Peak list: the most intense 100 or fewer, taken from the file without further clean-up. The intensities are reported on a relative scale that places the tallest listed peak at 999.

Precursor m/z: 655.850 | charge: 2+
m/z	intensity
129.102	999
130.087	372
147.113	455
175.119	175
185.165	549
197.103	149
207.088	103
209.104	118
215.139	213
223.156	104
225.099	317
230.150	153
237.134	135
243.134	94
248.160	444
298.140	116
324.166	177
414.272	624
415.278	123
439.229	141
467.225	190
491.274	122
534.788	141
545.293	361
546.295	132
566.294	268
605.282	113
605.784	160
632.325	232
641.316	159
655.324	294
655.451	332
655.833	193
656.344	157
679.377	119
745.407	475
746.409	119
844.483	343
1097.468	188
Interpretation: IESHVLSPAETK 0.99
Modified residues: none; Chemical formula: C57H95N15O20; Calculated monoisotopic mass: 1309.6878 Da; Share of listed intensity explained: 66%; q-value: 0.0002; Peptide ends: one end was not made by the enzyme; Residues whose order the peaks leave open: I1-E2, P8-E10
Ions assigned: y1 at 147.11, y2 at 248.16, y5 at 545.29, y6 at 632.33, y7 at 745.41, y8 at 844.48, y9^2+ at 491.27, y10^2+ at 534.79, b2 at 243.13, b4 at 467.23, b5 at 566.29, b6 at 679.38, y1-H2O at 129.10, y1-NH3 at 130.09, y2-H2O at 230.15, a2 at 215.14, a4 at 439.23, int SH-CO at 197.10, int SH-H2O at 207.09, int SH at 225.10, int HV at 237.13, int PAE at 298.14, int SHV at 324.17, y5 13C at 546.30, y7 13C at 746.41

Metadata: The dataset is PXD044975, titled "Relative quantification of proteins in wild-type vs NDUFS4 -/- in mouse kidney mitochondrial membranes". The sample originates from Mus musculus. Recorded for this sample: material: kidney mitochondrial membranes; genotype: Ndufs4 knockout (-/-); health: Leigh syndrome model; time: age 4-5 weeks. For digestion, trypsin was used. Tandem mass spectra were obtained on Q Exactive HF by means of HCD fragmentation.